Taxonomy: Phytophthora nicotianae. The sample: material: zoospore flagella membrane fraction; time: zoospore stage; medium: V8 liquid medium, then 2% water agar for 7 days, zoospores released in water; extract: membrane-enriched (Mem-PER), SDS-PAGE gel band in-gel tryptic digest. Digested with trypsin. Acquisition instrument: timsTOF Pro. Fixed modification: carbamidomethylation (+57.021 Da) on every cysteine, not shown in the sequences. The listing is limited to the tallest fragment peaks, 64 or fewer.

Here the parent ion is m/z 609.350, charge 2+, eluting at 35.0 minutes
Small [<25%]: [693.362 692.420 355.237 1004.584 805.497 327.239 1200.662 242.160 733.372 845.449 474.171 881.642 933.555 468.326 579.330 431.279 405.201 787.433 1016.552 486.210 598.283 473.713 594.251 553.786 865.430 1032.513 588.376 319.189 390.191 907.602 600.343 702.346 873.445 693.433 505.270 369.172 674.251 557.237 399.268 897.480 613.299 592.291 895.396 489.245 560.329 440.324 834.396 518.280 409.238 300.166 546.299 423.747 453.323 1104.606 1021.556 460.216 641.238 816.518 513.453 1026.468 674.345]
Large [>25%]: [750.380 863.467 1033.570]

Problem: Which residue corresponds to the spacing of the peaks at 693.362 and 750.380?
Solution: That is a gap of 57.018, so it matches glycine (G) (residue mass 57.021).

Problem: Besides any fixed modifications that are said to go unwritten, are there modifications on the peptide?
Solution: None.

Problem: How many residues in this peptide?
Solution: The peptide is 12 residues long.

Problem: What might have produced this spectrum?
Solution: {"LAGLLGFDINGK": 0.99}

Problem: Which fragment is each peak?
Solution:
546.299 → y5+
693.362 → y6+
750.380 → y7+
863.467 → y8+
1033.570 → y10+
1104.606 → y11+
355.237 → b4+
468.326 → b5+
787.433 → b8+
300.166 → y3-H2O+
845.449 → y8-H2O+
1016.552 → y10-NH3+
327.239 → a4+
440.324 → a5+
600.343 → prec-H2O++

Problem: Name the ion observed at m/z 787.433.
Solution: m/z 787.433 = b8+; the first 8 residues (LAGLLGFD), charge 1+.

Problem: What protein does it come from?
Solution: S-adenosyl-L-homocysteine hydrolase NAD binding domain-containing protein (L915_09348, W2GUP8), residues 176 to 187 (shared; other genes: 9).